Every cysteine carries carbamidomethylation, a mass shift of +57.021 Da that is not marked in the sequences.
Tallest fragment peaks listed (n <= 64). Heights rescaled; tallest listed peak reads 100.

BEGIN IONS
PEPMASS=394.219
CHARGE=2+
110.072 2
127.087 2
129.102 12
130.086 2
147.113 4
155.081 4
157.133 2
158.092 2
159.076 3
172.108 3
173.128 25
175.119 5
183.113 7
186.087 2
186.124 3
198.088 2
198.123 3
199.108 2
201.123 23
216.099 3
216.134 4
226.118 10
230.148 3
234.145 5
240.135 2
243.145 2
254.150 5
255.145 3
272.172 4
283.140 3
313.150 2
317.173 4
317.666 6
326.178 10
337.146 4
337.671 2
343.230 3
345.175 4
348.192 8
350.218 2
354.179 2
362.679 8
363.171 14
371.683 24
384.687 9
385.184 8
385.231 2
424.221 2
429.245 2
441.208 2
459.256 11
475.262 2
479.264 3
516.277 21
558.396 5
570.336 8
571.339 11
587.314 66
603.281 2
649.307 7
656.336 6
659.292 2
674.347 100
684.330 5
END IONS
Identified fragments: y1 +K (147.113) | y2 +S (234.145) | y4 +PQ (459.256) | y5 +G (516.277) | y6 +A (587.314) | y7 +S (674.347) | b2 +IS (201.123) | y1-H2O (129.102) | y1-NH3 (130.086) | y2-H2O (216.134) | y3-NH3 (345.175) | y7-H2O (656.336) | b2-H2O (183.113) | b3-H2O (254.150) | a2 (173.128) | int. GP-CO (127.087) | int. GP (155.081) | int. SA (159.076) | int. QS-H2O (198.088) | int. PQ-CO (198.123) | int. QS (216.099) | int. PQ (226.118) | int. GPQ (283.140) | int. PQS (313.150) | int. AGPQ (354.179)
Sequence: ISAGPQSK
Chance of being right: 99%
Calculated monoisotopic mass: 786.4236 Da
Matched intensity: 64%
Bond coverage: 6 of 7

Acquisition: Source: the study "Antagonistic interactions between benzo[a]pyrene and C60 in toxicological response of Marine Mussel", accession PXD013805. Organism: Mytilus galloprovincialis. Conditions of this sample: material: digestive gland. enzyme=trypsin. The mass spectrometer used for acquisition was LTQ Orbitrap Velos.